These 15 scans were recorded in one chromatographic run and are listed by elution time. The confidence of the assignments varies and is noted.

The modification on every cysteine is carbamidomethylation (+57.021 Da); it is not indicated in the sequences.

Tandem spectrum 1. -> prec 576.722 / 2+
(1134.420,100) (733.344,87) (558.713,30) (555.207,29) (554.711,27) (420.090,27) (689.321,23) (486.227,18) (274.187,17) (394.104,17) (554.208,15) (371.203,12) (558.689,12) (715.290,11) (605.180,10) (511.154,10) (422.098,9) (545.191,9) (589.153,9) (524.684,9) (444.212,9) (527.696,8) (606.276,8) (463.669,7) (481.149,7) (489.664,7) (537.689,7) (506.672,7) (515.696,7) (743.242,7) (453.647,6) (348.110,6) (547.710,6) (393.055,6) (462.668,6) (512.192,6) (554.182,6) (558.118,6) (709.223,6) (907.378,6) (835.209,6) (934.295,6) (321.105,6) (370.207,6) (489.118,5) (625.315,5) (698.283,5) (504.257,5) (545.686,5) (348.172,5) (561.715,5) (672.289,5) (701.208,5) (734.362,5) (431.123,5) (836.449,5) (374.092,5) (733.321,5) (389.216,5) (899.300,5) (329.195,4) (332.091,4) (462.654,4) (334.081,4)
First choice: no peptide assigned

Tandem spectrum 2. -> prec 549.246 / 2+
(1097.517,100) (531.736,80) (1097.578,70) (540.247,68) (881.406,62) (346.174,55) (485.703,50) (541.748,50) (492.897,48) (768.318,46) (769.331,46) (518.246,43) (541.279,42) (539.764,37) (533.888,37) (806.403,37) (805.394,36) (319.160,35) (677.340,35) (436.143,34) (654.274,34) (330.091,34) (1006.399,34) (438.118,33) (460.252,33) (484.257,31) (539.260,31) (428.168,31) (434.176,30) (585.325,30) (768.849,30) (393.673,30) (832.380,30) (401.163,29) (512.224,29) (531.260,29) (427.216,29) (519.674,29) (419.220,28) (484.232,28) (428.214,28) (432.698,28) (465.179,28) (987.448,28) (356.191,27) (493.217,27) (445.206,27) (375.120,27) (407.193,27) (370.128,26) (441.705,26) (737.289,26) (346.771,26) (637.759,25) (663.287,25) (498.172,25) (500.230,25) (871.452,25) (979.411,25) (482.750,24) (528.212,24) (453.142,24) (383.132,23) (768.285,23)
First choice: TDLNDSNYR
Estimated confidence: good, 85%
Mods: none; Monoisotopic mass: 1096.4785 Da; Bonds covered: 4 of 8; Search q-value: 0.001; Stretches of unproven order: T1-D2, S6-R9
Ions assigned: 539.260 = y4; 654.274 = y5; 768.318 = y6; 881.406 = y7; 432.698 = y7-NH3++; 979.411 = y8-NH3; 540.247 = parent-H2O++

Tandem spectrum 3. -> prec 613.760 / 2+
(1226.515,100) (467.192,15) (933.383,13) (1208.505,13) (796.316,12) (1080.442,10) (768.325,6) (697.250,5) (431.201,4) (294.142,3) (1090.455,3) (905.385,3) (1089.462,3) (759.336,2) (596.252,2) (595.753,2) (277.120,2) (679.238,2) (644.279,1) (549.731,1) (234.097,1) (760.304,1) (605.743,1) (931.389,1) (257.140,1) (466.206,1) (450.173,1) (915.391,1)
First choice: unknown

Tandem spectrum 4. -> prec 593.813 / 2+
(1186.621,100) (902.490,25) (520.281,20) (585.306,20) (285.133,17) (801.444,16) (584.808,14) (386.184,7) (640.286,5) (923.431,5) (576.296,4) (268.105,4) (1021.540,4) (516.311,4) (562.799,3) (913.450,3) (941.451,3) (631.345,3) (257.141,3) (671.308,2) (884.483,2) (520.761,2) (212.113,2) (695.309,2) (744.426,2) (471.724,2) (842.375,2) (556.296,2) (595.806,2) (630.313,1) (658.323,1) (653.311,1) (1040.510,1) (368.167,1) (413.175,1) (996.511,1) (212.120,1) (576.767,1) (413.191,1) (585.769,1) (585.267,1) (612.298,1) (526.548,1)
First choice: unidentified

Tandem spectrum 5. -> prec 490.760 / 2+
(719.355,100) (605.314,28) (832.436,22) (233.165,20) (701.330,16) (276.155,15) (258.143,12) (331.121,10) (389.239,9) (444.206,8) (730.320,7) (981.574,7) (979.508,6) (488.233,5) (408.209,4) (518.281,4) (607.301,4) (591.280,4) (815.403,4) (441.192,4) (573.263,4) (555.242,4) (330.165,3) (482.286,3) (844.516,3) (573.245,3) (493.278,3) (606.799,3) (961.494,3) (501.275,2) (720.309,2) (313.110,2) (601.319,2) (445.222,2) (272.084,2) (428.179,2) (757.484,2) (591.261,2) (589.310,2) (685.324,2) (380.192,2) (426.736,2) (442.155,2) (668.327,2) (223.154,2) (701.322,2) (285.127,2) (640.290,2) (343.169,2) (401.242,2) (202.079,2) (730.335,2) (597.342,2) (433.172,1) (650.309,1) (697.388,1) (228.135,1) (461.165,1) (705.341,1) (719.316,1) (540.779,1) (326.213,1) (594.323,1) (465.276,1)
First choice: none found

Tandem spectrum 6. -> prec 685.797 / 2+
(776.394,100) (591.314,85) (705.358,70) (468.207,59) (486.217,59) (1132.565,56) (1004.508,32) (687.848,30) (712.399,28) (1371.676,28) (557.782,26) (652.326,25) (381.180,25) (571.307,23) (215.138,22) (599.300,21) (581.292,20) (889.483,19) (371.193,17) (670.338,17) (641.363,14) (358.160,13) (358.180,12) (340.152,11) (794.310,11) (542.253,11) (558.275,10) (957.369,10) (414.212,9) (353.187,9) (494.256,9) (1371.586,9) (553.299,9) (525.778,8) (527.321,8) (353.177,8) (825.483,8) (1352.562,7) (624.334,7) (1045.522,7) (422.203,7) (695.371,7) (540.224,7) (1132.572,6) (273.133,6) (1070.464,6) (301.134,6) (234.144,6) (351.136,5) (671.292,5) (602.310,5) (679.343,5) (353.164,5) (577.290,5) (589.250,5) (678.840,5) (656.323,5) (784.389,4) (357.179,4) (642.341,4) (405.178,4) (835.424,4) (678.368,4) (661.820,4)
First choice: none found

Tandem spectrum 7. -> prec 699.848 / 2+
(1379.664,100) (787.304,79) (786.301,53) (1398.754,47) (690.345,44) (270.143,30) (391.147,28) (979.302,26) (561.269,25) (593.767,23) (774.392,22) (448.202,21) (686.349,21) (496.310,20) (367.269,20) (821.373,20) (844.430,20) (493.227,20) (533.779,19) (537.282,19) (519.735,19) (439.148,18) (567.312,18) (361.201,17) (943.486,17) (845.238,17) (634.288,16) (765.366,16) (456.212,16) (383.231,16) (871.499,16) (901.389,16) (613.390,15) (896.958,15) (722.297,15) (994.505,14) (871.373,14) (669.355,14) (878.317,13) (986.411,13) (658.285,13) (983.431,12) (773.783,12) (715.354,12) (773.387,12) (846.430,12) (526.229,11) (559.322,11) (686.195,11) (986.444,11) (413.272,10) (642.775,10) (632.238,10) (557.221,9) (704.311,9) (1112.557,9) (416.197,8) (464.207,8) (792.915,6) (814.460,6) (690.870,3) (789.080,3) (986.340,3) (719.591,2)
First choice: no reliable match

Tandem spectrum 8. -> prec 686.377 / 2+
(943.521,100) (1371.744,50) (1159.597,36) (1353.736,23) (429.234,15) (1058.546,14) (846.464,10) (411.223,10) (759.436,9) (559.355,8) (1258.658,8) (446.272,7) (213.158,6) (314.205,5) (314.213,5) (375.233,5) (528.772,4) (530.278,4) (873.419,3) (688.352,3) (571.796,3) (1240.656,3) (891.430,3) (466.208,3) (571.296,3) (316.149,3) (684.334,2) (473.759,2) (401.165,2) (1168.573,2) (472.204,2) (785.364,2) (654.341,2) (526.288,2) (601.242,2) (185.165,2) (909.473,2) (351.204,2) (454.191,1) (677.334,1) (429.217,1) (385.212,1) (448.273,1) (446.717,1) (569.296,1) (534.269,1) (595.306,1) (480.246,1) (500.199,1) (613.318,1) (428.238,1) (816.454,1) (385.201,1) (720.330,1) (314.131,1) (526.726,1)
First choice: unknown

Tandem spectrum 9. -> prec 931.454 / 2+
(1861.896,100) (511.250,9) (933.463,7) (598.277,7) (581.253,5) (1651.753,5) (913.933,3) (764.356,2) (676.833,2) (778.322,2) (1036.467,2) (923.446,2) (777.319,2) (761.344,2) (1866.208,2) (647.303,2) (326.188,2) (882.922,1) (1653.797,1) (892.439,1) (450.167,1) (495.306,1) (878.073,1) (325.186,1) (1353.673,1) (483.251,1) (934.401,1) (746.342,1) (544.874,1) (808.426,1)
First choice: no reliable match

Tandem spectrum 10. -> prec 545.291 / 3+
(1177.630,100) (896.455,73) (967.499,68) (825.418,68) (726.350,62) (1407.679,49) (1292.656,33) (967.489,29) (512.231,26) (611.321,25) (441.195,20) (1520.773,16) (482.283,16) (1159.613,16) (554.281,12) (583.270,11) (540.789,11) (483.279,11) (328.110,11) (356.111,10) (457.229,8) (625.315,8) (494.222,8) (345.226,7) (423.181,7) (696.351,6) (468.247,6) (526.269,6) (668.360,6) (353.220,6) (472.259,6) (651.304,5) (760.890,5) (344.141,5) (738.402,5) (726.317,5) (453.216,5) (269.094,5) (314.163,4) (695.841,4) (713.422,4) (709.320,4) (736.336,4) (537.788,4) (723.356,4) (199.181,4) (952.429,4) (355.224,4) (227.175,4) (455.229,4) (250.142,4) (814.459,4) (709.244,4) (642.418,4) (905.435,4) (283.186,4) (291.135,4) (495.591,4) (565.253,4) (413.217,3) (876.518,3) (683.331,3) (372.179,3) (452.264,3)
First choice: no confident match

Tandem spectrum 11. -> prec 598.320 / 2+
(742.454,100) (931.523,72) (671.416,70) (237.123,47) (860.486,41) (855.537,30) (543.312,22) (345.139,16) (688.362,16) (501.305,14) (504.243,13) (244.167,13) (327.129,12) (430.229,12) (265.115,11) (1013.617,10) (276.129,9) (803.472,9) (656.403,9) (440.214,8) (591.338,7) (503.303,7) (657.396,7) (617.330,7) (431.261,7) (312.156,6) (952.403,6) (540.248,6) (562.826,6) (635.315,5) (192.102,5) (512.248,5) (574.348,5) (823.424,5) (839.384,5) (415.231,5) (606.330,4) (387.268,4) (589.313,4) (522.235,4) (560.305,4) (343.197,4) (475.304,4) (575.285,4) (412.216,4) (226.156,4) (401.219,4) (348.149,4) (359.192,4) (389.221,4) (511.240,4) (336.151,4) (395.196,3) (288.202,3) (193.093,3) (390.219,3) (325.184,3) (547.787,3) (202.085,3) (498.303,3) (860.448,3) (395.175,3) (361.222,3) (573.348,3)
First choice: no reliable match

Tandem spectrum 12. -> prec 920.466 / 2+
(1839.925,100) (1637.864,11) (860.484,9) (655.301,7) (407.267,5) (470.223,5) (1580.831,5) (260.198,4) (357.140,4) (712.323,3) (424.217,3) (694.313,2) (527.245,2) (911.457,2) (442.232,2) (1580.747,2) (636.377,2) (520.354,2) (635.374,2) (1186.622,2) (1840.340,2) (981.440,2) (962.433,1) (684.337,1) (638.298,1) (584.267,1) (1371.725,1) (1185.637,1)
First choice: no reliable match

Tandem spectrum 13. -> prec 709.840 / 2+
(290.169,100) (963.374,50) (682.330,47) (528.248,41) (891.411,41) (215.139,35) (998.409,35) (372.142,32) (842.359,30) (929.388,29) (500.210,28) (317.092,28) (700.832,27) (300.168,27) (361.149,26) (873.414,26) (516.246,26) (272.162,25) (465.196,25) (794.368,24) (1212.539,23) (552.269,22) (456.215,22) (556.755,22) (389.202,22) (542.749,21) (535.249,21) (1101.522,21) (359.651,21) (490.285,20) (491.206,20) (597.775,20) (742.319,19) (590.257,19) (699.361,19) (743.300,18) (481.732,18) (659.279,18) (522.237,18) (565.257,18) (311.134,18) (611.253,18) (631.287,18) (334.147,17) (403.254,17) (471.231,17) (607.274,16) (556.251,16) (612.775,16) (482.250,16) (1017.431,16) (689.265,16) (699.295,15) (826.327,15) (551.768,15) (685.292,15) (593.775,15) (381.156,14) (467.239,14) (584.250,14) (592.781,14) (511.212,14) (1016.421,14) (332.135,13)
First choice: not identified

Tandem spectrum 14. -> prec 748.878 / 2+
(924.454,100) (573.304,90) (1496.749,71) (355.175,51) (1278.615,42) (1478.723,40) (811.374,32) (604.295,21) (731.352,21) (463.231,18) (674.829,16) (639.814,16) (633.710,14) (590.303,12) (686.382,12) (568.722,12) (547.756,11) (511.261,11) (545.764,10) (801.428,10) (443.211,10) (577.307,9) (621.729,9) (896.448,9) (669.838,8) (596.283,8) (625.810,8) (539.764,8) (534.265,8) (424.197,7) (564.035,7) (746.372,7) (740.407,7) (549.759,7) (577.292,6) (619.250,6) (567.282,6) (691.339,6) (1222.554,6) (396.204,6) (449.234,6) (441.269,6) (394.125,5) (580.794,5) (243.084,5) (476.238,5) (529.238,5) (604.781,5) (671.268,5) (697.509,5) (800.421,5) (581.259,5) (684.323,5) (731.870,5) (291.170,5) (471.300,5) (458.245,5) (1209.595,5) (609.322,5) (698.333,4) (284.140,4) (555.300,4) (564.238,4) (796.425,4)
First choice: unknown

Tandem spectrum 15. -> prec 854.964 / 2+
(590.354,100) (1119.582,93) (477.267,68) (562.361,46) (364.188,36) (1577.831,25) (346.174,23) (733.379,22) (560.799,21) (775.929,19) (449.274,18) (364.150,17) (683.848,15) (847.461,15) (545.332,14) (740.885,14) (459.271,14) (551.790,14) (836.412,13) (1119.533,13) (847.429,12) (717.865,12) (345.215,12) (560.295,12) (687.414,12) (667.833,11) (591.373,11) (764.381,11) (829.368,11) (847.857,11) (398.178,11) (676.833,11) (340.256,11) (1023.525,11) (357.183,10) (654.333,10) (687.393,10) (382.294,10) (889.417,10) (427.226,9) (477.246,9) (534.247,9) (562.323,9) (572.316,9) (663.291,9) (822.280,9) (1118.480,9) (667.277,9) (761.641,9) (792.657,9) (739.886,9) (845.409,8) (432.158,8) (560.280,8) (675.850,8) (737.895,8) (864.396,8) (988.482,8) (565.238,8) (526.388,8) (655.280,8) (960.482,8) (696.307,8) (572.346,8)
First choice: no reliable match

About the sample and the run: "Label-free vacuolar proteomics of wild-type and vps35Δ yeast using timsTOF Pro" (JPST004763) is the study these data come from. Sample origin: Saccharomyces cerevisiae. Isolated vacuoles digested with the iST kit; label-free DDA-PASEF on a timsTOF Pro; searched against UniProt yeast with PEAKS Studio X at 1% FDR. The sample: strain: BY4741; material: isolated vacuoles; genotype: wild type; time: stationary phase. Peptides were generated by digestion with trypsin. Source instrument: timsTOF Pro.